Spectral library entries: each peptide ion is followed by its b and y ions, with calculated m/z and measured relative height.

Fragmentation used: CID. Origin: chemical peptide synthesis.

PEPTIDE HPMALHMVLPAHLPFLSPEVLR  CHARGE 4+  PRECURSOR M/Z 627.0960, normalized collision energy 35
235.119	6	b2
288.203	1	y2
306.488	2	b8^3
307.187	9	y5^2
344.173	18	b6^2
350.703	5	y6^2
387.271	5	y3
400.212	6	b11^3
409.694	15	b7^2
436.587	9	y11^3
437.197	2	b4
445.899	100	b12^3
459.228	21	b8^2
460.266	1	y12^3
480.779	3	y8^2
483.593	73	b13^3
492.617	1	y13^3
516.314	26	y4
529.306	97	y9^2
530.312	73	y14^3
550.281	8	b5
563.335	3	y15^3
564.296	4	b10^2
564.967	23	b15^3
585.848	28	y10^2
599.815	33	b11^2
602.662	19	b16^3
613.367	37	y5
631.672	2	b17^3
654.377	18	y11^2
664.023	1	b18^3
668.344	63	b12^2
687.340	10	b6
690.396	2	y18^3
700.399	27	y6
707.038	3	b19^3
714.075	1	y19^3
724.886	91	b13^2
738.422	24	y13^2
740.060	6	b20^3
757.755	9	y20^3
777.755	2	b21^3
790.106	67	y21^3
794.964	19	y14^2
813.483	24	y7
818.380	5	b7
844.498	23	y15^2
846.947	5	b15^2
903.489	6	b16^2
910.019	18	y16^2
917.448	3	b8
947.005	5	b17^2
960.551	7	y8
1030.532	8	b9
1057.604	73	y9
1060.053	10	b19^2
1170.688	1	y10
1198.622	3	b11

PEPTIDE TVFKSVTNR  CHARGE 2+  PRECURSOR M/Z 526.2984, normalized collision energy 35
175.119	4	y1
201.123	12	b2
289.162	2	y2
348.192	5	b3
352.706	8	y6^2
390.210	11	y3
426.240	92	y7^2
475.775	4	y8^2
476.287	4	b4
489.278	16	y4
563.319	5	b5
576.310	100	y5
662.387	2	b6
704.405	27	y6
851.473	34	y7
877.478	1	b8

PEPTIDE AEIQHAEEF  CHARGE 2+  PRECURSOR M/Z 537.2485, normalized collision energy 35
166.086	20	y1
201.087	11	b2
295.129	11	y2
314.171	4	b3
390.188	17	b7^2
424.171	5	y3
437.209	19	y7^2
442.230	4	b4
454.709	100	b8^2
495.209	2	y4
501.730	4	y8^2
579.289	7	b5
632.267	8	y5
650.326	7	b6
760.326	7	y6
779.368	69	b7
873.410	19	y7
908.411	81	b8

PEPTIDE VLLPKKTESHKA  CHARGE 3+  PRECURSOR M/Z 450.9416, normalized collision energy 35
213.160	17	b2
218.150	1	y2
326.244	4	b3
336.669	2	y6^2
442.241	2	y4
464.764	4	y8^2
513.291	54	y9^2
567.338	4	b10^2
569.833	100	y10^2
571.283	2	y5
626.375	18	y11^2
631.385	2	b11^2
679.487	2	b6

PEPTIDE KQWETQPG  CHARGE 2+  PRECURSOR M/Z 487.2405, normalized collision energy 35
173.092	53	y2
257.161	2	b2
301.151	3	y3
401.198	1	b6^2
402.198	5	y4
443.240	6	b3
449.725	5	b7^2
531.241	3	y5
572.283	6	b4
673.330	5	b5
717.320	5	y6
801.389	100	b6

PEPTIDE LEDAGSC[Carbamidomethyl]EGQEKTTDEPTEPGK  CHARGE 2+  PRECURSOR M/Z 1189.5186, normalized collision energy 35
430.230	1	y4
486.219	1	b5
531.277	2	y5
628.330	35	y6
733.282	2	b7
753.822	1	b14^2
757.373	46	y7
758.860	12	y14^2
862.325	5	b8
872.400	9	y8
875.857	2	b16^2
903.397	5	y16^2
919.346	4	b9
946.913	13	y17^2
973.447	13	y9
974.907	9	b18^2
975.423	12	y18^2
1010.942	100	y19^2
1039.429	2	b19^2
1047.405	10	b10
1068.455	40	y20^2
1074.495	20	y10
1087.955	2	b20^2
1116.466	3	b21^2
1132.977	6	y21^2
1176.447	7	b11
1202.590	15	y11
1304.542	7	b12
1331.633	7	y12
1405.590	2	b13
1506.638	5	b14
1516.713	27	y14
1621.665	87	b15
1645.755	6	y15
1750.707	40	b16
1805.786	3	y16
1892.818	2	y17
1948.808	5	b18
1949.839	3	y18

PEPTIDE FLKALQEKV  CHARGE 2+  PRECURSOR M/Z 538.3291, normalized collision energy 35
246.181	16	y2
261.160	25	b2
351.221	4	b6^2
375.224	13	y3
389.255	12	b3
408.253	100	y7^2
460.292	27	b4
464.795	29	y8^2
479.790	62	b8^2
503.282	22	y4
573.376	33	b5
616.366	32	y5
687.404	91	y6
701.434	29	b6
815.499	91	y7
830.477	59	b7
928.583	3	y8
958.572	10	b8

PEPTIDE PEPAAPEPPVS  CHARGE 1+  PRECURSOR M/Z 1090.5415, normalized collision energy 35
324.155	3	b3
395.193	2	b4
399.224	100	y4
466.230	23	b5
563.282	4	b6
625.319	70	y6
692.325	53	b7
696.356	20	y7
789.378	4	b8
864.446	89	y9
886.430	1	b9
985.499	53	b10
993.489	2	y10